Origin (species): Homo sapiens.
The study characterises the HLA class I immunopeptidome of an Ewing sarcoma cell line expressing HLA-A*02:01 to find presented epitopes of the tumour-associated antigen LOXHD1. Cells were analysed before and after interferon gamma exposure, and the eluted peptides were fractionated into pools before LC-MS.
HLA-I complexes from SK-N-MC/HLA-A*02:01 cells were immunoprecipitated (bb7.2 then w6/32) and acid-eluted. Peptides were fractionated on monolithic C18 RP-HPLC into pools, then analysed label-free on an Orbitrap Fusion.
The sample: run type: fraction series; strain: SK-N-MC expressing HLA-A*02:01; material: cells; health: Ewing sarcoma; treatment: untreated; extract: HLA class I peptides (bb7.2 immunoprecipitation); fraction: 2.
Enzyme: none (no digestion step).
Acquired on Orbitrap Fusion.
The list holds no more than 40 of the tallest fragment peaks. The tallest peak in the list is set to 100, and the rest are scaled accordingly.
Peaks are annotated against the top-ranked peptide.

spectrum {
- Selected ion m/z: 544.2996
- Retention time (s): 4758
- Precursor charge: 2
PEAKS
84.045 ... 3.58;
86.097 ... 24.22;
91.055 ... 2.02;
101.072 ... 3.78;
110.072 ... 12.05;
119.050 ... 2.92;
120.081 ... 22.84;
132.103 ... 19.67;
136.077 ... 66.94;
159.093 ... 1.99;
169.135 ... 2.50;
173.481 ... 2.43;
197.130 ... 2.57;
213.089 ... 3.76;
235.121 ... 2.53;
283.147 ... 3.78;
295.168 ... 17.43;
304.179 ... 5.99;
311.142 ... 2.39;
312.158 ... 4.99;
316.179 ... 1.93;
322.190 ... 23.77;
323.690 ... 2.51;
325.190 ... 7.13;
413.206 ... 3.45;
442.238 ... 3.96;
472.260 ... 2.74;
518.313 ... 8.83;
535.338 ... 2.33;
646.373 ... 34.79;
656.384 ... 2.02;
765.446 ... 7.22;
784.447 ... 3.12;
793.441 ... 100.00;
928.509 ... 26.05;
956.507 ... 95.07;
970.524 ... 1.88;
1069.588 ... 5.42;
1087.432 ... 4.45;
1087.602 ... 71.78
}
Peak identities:
| m/z | ion |
|---|---|
| 132.103 | y1 |
| 295.168 | y2 |
| 442.238 | y3 |
| 322.190 | b3 |
| 518.313 | b5 |
| 646.373 | b6 |
| 323.690 | b6(2+) |
| 793.441 | b7 |
| 956.507 | b8 |
| 304.179 | b3-18 |
| 765.446 | a7 |
| 928.509 | a8 |
| 1087.602 | prec |
| 169.135 | internal-PV-28 |
| 197.130 | internal-PV |
| 235.121 | internal-HP |
| 283.147 | internal-FY-28 |
| 311.142 | internal-FY |
| 325.190 | internal-PVQ |
| 472.260 | internal-PVQF |
| 84.045 | imm Q-17 |
| 86.097 | imm L/I |
| 101.072 | imm Q |
| 110.072 | imm H |
| 120.081 | imm F |
| 136.077 | imm Y |
Sequences that fit:
* ALHPVQFYL: 99%
Modified residues: none | Molecular formula: C54H78N12O12 | Monoisotopic mass: 1086.5862 Da | Precursor error: -1.4 ppm | Intensity explained: 93% | Backbone bonds with an ion: 5 of 8 | Source protein: tRNA methyltransferase 10 homolog A (TRMT10A, Q8TBZ6) | Position in protein: 135-143 | Organism: Homo sapiens | Measured neutral mass: 1086.585 Da | Order not fixed by the main ion series: A1-H3, P4-V5